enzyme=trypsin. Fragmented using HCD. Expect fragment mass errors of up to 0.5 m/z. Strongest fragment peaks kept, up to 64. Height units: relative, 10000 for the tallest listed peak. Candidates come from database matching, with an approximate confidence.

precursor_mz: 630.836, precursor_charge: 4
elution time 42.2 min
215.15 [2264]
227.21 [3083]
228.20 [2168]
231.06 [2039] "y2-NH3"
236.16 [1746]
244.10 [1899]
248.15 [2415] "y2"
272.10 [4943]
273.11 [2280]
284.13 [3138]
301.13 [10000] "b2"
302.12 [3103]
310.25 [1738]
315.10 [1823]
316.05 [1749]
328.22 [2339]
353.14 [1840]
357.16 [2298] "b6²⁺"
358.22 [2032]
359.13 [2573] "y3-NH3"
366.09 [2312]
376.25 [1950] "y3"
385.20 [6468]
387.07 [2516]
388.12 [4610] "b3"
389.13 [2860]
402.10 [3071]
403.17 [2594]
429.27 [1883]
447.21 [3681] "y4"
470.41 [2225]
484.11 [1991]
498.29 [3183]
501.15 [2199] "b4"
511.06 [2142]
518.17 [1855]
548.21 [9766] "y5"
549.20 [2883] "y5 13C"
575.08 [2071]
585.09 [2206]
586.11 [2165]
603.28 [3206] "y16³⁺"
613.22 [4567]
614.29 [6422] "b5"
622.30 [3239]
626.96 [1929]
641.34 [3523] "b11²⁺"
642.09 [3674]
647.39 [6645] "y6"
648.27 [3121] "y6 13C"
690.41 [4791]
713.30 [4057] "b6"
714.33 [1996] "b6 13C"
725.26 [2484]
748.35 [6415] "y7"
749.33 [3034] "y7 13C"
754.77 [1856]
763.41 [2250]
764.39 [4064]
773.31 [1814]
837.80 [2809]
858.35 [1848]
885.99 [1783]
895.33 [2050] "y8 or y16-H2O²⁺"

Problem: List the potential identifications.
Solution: YHSLIVKPETLPSC[Carbamidomethyl]FTVTAQTK
Match confidence: confident, 99%

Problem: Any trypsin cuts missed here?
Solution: Zero.

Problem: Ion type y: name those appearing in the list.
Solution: y2, y3, y4, y5, y6, y7 and y16.